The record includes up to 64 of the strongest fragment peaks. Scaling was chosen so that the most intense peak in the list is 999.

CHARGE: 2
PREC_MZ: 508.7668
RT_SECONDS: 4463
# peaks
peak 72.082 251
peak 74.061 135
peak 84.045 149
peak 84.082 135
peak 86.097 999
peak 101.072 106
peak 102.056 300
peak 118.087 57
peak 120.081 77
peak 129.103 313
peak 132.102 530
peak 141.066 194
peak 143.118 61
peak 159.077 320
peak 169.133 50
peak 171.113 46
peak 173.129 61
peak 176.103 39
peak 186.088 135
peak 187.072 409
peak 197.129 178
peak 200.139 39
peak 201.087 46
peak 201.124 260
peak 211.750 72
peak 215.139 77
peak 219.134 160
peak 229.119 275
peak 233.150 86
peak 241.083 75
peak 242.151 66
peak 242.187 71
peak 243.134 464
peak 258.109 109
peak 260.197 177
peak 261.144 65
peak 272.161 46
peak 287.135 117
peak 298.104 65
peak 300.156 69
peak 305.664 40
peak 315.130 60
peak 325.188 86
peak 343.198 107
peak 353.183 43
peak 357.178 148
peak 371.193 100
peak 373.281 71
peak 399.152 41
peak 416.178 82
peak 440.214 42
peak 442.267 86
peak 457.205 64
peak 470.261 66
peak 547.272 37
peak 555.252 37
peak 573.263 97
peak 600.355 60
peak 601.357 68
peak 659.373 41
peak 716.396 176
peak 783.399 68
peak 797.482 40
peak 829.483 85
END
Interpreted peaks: imm V at 72.08, imm T at 74.06, imm E-H2O at 84.05, imm L/I at 86.10, imm Q at 101.07, imm E at 102.06, y1 at 132.10, a2 at 201.12, b2 at 229.12, internal-AGI at 242.15, y2-H2O at 243.13, internal-EAG at 258.11, y2 at 261.14, a3 at 272.16, internal-TGQ at 287.14, b3 at 300.16, internal-GQE at 315.13, internal-AGIT at 343.20, b4 at 357.18, y3-H2O at 371.19, internal-TGQE at 416.18, a5 at 442.27, b5 at 470.26, y5 at 547.27
Possible sequences:
1) VEAGITGQEL [99%]
Formula: C43H73N11O17; Precursor error: +0.4 ppm; Share of listed intensity explained: 54%; Cleavages seen: 6 of 9; Protein: Alkyldihydroxyacetonephosphate synthase, peroxisomal (AGPS, O00116); Species: Homo sapiens

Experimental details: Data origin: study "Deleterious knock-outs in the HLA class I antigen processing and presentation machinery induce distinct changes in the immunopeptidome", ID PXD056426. The biological source of the sample is Homo sapiens. Recorded for this sample: strain: HAP1; material: cultured cells; extract: HLA class I immunopeptides (W6/32 immunoprecipitation). Protease: none. Run on Q Exactive HF, fragmented with HCD.